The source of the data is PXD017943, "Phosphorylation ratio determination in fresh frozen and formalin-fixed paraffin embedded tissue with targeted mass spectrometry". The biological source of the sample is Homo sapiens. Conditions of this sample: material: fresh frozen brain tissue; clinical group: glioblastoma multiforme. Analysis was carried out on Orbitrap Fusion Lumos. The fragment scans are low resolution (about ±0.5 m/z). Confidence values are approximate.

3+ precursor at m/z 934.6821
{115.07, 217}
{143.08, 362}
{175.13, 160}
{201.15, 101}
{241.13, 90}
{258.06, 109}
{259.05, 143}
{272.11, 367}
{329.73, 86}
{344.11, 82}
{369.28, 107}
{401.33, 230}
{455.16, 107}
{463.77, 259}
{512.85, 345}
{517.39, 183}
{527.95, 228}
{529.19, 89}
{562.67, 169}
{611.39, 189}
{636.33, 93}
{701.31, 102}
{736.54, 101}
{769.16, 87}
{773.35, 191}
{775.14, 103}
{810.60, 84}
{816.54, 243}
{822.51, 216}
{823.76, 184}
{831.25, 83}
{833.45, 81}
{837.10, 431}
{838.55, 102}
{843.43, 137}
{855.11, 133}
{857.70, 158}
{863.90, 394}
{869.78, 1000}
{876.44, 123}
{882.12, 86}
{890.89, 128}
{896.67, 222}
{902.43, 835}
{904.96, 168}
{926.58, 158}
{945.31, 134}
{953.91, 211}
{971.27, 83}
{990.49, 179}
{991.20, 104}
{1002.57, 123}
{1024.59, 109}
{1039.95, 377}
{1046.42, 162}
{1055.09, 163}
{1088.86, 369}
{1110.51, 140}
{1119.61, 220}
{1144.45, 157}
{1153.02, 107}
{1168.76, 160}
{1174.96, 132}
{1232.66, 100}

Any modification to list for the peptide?
Yes, it bears phosphorylation on S11, phosphorylation on S14 and phosphorylation on S19.

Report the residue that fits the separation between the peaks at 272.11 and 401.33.
The gap equals 129.22 and corresponds to glutamate (E), which has a residue mass of 129.04.

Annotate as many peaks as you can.
175.13 y1, 517.39 y4, 1024.59 y9, 512.85 y9²⁺, 143.08 b2, 272.11 b3, 401.33 b4, 816.54 b8, 1088.86 y19-H3PO4²⁺, 701.31 b7 or y6-H3PO4, 926.58 y9-H3PO4 or b9-H2O, 1002.57 b18²⁺ or y17-H3PO4²⁺, 902.43 parent-H3PO4³⁺

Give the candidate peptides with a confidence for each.
1) AAEEQGDDQDS(ph)EKS(ph)KPAGS(ph)DGERR (99%)

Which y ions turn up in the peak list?
y1, y4 and y9.